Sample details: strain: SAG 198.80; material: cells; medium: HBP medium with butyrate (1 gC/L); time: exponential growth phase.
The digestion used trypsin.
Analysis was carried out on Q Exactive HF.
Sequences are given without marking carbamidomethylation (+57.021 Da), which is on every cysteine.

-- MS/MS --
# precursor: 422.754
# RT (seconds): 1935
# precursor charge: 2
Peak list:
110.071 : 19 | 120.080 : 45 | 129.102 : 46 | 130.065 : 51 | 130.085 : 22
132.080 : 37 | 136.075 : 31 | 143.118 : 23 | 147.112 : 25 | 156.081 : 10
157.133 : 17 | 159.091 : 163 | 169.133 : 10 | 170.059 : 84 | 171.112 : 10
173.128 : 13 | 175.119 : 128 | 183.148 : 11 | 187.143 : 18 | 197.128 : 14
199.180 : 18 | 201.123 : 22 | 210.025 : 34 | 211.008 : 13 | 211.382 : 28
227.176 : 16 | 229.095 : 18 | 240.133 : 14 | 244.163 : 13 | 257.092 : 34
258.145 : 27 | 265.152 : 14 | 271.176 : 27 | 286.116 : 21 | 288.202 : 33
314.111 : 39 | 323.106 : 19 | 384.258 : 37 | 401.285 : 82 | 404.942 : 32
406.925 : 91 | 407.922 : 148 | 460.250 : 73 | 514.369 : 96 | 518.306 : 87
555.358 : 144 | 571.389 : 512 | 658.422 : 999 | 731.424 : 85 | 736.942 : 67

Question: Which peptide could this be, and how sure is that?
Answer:
#1 WSGILLR (almost certain)

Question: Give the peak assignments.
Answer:
  143.118 internal-GI-CO
  159.091 Imm-W
  171.112 internal-GI
  175.119 y1
  199.180 internal-IL-CO
  227.176 internal-IL
  240.133 internal-SGI-H2O
  258.145 internal-SGI
  271.176 y2-NH3
  288.202 y2
  384.258 y3-NH3
  401.285 y3
  514.369 y4
  571.389 y5
  658.422 y6

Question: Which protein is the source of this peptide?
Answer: HVA22-like protein (PPAR00522_LOCUS9697, A0A7S0UZ58, Polytomella parva), residues 17 to 23.

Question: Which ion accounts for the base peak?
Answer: At m/z 658.422 the ion is y6, which denotes the last 6 residues (SGILLR), charge 1+.

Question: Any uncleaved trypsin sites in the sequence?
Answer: None.